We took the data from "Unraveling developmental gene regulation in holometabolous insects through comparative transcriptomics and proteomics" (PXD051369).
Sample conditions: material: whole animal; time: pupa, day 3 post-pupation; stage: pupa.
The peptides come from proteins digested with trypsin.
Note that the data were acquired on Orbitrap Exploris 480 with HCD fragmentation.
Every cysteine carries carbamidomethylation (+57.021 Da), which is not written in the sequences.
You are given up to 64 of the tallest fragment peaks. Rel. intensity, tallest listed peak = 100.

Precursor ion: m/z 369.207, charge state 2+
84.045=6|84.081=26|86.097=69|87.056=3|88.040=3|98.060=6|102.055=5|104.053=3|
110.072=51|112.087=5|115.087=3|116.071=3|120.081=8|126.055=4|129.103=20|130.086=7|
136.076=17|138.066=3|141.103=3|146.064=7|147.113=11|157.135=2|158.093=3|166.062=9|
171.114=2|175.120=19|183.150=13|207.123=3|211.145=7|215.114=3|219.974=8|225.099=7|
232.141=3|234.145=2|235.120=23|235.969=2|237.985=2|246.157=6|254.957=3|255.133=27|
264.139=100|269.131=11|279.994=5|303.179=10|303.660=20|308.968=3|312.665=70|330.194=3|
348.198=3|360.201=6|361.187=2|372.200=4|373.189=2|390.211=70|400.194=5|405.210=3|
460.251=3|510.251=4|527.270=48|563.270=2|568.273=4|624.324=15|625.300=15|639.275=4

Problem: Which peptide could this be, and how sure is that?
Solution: LPHSAGR [0.99]

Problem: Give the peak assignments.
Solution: 175.120 -> y1; 232.141 -> y2; 303.179 -> y3; 390.211 -> y4; 527.270 -> y5; 264.139 -> y5++; 624.324 -> y6; 312.665 -> y6++; 211.145 -> b2; 158.093 -> y1-NH3; 215.114 -> y2-NH3; 372.200 -> y4-H2O; 255.133 -> y5-H2O++; 303.660 -> y6-H2O++; 330.194 -> b3-H2O; 183.150 -> a2; 360.201 -> parent-H2O++; 207.123 -> int(PH-CO); 225.099 -> int(HS); 235.120 -> int(PH); 86.097 -> L/I immonium; 110.072 -> H immonium; 112.087 -> R-NH3 immonium